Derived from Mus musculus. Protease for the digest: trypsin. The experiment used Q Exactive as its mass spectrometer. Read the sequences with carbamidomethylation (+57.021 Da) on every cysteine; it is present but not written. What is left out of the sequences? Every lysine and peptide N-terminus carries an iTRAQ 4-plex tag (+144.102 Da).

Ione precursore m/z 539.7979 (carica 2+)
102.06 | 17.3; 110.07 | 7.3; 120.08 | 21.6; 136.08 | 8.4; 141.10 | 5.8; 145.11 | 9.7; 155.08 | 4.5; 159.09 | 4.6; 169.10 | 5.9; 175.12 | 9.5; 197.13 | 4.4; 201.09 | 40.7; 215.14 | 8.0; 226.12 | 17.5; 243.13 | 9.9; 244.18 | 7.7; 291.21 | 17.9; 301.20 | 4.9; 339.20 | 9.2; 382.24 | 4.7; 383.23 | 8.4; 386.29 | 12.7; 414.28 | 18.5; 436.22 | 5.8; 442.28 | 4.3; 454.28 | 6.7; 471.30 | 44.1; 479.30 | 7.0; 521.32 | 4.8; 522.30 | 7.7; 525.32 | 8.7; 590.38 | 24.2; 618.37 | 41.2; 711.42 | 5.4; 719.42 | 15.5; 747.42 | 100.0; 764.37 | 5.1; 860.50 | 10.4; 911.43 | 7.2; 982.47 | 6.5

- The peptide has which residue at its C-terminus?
  Alanine, written A.

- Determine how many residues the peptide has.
  The peptide is 9 residues long.

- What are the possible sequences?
  VGLGFELEA (0.99)

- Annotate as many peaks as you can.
  244.18  b1
301.20  b2
414.28  b3
471.30  b4
618.37  b5
747.42  b6
860.50  b7
201.09  y2-H2O
386.29  a3
590.38  a5
719.42  a6
215.14  internal-EL-CO
243.13  internal-EL
102.06  imm E
120.08  imm F
145.11  tag ion

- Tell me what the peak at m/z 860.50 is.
  The peak at m/z 860.50 is the ion b7, which here means the first 7 residues (VGLGFEL), charge 1+.

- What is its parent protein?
  Non-selective voltage-gated ion channel VDAC3 (Vdac3, Q60931), residues 275 to 283.

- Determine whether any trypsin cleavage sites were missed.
  The peptide contains none.